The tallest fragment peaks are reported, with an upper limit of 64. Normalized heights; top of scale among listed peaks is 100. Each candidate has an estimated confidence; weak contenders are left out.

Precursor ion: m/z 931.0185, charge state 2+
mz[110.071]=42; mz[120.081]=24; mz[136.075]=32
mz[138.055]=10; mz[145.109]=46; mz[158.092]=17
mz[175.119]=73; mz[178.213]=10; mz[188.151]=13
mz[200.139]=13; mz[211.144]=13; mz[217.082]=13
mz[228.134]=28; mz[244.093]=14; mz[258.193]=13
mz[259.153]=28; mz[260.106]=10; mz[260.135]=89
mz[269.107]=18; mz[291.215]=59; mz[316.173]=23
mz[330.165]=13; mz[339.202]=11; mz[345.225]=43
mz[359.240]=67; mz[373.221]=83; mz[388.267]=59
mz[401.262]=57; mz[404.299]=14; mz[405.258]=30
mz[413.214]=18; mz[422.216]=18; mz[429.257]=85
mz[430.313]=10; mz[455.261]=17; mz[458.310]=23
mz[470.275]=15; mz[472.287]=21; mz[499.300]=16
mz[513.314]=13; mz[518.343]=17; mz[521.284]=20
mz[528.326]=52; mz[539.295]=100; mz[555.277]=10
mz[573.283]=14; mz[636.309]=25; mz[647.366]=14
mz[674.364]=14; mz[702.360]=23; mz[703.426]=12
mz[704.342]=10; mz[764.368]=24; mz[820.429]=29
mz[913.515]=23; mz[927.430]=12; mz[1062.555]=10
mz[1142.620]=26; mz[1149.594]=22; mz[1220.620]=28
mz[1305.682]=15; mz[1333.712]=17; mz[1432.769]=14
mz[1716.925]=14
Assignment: [+144.1021]-NGLVIASLENYAPLSR 99%
Molecular formula: C80[13C]3H137N22[15N]O25
Precursor error: -0.1 ppm
Share of listed intensity explained: 33%
Bonds covered: 10 of 15
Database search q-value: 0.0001
Source protein: Cytochrome b-c1 complex subunit 2, mitochondrial (Uqcrc2, Q9DB77)
Protein positions: 45-60
Cleavage: one end was not made by the enzyme
Explained peaks: Y immonium (136.075), tag ion (145.109), y1-NH3 (158.092), y1 (175.119), b1 (259.153), b2 (316.173), int. SLE (330.165), a3 (401.262), b3 (429.257), y4-NH3 (455.261), y4 (472.287), b4 (528.326), y7 (820.429), y9 (1062.555), y10 (1149.594), y11 (1220.620), y12 (1333.712), y13 (1432.769)

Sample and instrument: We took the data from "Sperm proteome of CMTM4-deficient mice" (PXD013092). The analysed material came from Mus musculus. The digesting enzyme was trypsin. Spectrometer: Q Exactive.